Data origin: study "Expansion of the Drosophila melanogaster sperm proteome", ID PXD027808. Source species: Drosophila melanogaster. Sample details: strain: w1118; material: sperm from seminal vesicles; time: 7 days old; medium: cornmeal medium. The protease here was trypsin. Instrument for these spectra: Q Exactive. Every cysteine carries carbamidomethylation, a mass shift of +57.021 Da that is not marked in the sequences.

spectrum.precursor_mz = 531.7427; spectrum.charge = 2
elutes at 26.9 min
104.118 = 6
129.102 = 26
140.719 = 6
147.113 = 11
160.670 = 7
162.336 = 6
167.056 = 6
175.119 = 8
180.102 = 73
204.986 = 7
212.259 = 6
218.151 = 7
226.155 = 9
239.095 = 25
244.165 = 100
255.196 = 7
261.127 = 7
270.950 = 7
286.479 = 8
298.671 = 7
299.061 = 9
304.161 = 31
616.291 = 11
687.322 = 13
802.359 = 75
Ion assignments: y1 at 147.113, y2 at 244.165, y5 at 616.291, y7 at 802.359, b2 at 261.127, y1-H2O at 129.102, y2-H2O at 226.155
Call: LM(ox)DAEQDPK
Confidence: very strong
Monoisotopic mass: 1061.4699 Da | Mass error: +0.9 ppm | Share of listed intensity explained: 50% | Bonds covered: 4 of 8 | Measured neutral mass: 1061.471 Da | Order not shown by the fragments: L1-M2, D3-A4, E5-D7